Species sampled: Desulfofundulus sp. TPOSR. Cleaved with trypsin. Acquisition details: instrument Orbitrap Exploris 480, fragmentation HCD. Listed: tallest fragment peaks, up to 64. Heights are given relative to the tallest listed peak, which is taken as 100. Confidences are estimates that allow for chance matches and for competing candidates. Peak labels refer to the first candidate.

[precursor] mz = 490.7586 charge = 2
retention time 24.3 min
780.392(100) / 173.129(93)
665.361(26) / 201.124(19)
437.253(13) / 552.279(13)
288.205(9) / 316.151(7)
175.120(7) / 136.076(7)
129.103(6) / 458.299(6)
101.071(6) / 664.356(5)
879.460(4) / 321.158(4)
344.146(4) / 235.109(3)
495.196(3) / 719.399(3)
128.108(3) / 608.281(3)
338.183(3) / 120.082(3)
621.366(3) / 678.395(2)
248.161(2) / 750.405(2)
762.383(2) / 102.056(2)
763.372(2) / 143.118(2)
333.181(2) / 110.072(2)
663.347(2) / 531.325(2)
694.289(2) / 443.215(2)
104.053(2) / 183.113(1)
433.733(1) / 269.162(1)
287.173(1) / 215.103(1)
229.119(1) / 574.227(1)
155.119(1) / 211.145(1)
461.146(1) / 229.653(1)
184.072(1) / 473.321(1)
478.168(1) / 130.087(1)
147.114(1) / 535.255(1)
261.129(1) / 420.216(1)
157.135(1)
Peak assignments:
175.120,y1 +R
338.183,y2 +Y
437.253,y3 +V
552.279,y4 +D
665.361,y5 +L
333.181,y5++
780.392,y6 +D
879.460,y7 +V
201.124,b2 +TV
316.151,b3 +D
321.158,y2-NH3
535.255,y4-NH3
762.383,y6-H2O
763.372,y6-NH3
183.113,b2-H2O
173.129,a2
215.103,int VD
229.119,int DL
344.146,int DLD
443.215,int VDLD
136.076,immonium Y
Sequence: TVDLDVYR [0.99]
Mods: none
Molecular formula: C43H69N11O15
Backbone bonds with an ion: 7 of 7
Another precursor seems to contribute: NGAHDIIEYPLTK, charge 3, m/z 490.93; its peaks: y1 147.114, y2 248.161, y4 458.299, b5 495.196, b6 608.281, y5 621.366, y6 750.405